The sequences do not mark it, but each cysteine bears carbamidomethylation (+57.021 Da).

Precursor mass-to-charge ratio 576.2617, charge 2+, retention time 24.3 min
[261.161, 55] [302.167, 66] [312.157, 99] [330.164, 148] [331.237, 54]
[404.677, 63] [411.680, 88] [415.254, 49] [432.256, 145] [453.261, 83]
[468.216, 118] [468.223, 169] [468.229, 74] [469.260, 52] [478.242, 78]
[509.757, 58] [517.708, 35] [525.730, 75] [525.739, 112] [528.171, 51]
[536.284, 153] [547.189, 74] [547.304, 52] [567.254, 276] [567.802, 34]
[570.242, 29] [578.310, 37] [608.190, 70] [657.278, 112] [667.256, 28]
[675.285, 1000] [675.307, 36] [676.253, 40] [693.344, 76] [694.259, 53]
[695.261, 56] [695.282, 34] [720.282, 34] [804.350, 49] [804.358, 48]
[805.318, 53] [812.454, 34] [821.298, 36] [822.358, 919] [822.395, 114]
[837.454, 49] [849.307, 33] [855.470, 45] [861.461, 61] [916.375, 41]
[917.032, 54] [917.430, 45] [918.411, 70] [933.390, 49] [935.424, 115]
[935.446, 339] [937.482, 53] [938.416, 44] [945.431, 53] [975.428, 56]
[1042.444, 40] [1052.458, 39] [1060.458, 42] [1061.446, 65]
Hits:
#1 TDLFY[+79.9663]ERK, 0.99
Modifications: phosphorylation on Y5
Monoisotopic mass: 1150.5060 Da
Share of listed intensity explained: 59%
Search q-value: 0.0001
From protein: PHD finger-like domain-containing protein 5A (PHF5A, Q7RTV0)
Position in protein: 96-103
Stretches of unproven order: R7-K8
Peaks accounted for:
int LF	261.161
a3	302.167
b3-H2O	312.157
b3	330.164
y5^2	411.680
y3	432.256
y6^2	468.223
y7^2	525.739
parent-H2O^2	567.254
y4-H2O	657.278
y4	675.285
int FY[+79.9663]ER	676.253
y5-H2O	804.350
y5	822.358
b6	849.307
y6-H2O	917.430
y6-NH3	918.411
y6	935.446

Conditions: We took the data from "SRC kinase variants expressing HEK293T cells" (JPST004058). The sample is from Homo sapiens. Recorded for this sample: strain: HEK293T; material: cell lysate; extract: TiO2 phosphopeptide enrichment. Proteolysis was carried out with trypsin.